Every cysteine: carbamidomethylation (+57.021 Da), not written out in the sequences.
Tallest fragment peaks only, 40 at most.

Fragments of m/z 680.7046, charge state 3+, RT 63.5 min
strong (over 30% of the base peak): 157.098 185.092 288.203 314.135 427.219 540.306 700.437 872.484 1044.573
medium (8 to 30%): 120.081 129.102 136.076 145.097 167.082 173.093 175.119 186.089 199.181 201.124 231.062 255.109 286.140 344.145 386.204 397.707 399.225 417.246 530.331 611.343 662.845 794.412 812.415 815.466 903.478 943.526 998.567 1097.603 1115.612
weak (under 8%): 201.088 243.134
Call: [+42.0106]-AAELIANSLATAGDGLIELR (0.99)
Chemical formula: C88H150N24O31; Explained intensity: 85%; Bonds covered: 16 of 19; Protein's organism: Homo sapiens; Precursor neutral mass: 2039.092 Da; Order taken from the database: A1-A2, N7-S8, G15-L16
Fragment matches:
314.135 → b3+
872.484 → y8+
427.219 → b4+
700.437 → y6+
185.092 → b2+
288.203 → y2+
540.306 → b5+
157.098 → a2+
1044.573 → y10+
943.526 → y9+
530.331 → y4+
1115.612 → y11+
175.119 → y1+
812.415 → b8+
417.246 → y3+
815.466 → y7+
167.082 → b2-H2O+
611.343 → b6+
399.225 → y7-H2O++
286.140 → a3+
173.093 → internal AT
794.412 → b8-H2O+
145.097 → internal AT-CO
386.204 → internal IANS
201.124 → internal SL
186.089 → internal AN
243.134 → internal EL
201.088 → internal AE

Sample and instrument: Taxonomy: Homo sapiens. Protein cleavage by trypsin. Precursors were fragmented using HCD.